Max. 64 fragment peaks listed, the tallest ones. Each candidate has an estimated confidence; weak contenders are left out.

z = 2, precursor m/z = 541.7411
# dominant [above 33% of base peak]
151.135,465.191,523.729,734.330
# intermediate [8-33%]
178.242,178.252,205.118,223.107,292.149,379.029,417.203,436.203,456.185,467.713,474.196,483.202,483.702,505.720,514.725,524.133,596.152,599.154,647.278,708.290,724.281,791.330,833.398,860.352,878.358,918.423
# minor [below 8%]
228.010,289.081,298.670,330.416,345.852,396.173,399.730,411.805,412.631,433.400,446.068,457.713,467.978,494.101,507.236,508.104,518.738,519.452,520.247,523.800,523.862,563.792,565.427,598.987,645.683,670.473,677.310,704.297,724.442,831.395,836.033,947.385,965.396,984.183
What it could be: {"SHYSTAGSSSV": 0.99}
PTMs: none | Mass error: +0.0 ppm | Cleavages seen: 6 of 10 | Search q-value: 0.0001 | Protein: Exocyst complex component 4 (EXOC4, Q96A65) | Taxon: Homo sapiens | Measured neutral mass: 1081.468 Da
Labelled peaks:
- b8, 791.330
- b10-H2O(2+), 474.196
- b9, 878.358
- b6, 647.278
- b10(2+) M+1, 483.702
- y3, 292.149
- y5, 436.203
- y2, 205.118
- b10(2+), 483.202
- b9-H2O, 860.352
- b10-H2O, 947.385
- b10, 965.396
- y6, 507.236
- b7, 704.297
- b8(2+), 396.173
- y8-H2O, 677.310

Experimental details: Origin (species): Homo sapiens. The sample: material: CD34-enriched hematopoietic progenitor cells from mobilized blood; clinical group: benign (no hematological malignancy); extract: HLA class I peptides (W6/32 immunoaffinity); method: nano-LC-MS/MS, Orbitrap Fusion Lumos, CID, positive. Note that the peptides were measured with no protease digestion. Fragmentation was done with CID.